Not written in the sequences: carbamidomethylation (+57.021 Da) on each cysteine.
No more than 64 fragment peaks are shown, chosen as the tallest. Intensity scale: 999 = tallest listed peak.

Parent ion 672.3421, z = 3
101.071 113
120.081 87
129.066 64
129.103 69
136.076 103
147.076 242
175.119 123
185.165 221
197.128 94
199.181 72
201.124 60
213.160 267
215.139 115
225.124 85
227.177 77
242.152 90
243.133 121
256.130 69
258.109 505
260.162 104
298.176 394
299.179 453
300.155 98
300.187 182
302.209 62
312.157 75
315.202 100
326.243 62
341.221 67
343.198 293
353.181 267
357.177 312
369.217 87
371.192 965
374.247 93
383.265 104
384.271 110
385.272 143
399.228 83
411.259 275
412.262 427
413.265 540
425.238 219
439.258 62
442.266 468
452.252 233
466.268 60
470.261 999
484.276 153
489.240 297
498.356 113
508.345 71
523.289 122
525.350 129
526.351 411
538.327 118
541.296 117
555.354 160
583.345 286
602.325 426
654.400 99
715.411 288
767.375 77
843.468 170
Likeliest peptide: ELQLSSASQNNGAIIAQDR [90%]
PTMs: none | Calculated mass: 2014.0079 Da | Intensity explained: 31% | Bonds covered: 8 of 18 | Stretches of unproven order: E1-L2, S5-N11, G12-A13, A16-D18
Assignments:
175.119: y(1)+
489.240: y(4)+
602.325: y(5)+
715.411: y(6)+
843.468: y(8)+
243.133: b(2)+
371.192: b(3)+
484.276: b(4)+
225.124: b(2)-H2O+
353.181: b(3)-H2O+
466.268: b(4)-H2O+
215.139: a(2)+
343.198: a(3)+
242.152: internal-GAI
442.266: internal-LQLS
101.071: Imm-Q

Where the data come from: Proteins were proteolysed with trypsin. Method used for fragmentation: HCD.